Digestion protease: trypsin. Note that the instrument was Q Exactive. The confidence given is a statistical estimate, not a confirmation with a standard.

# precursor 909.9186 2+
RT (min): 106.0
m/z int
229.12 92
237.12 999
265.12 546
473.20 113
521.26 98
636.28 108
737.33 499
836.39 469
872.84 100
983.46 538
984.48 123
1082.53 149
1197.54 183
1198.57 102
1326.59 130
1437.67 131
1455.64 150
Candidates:
1) TYVEEDVFVTDESGTK | 0.99
Formula: C79H119N17O32
Error: +1.1 ppm
Cleavages seen: 10 of 15
Order not shown by the fragments: T1-Y2, E12-K16
Peak identities:
521.26,y5
636.28,y6
737.33,y7
836.39,y8
983.46,y9
1082.53,y10
1197.54,y11
1326.59,y12
1455.64,y13
265.12,b2
237.12,a2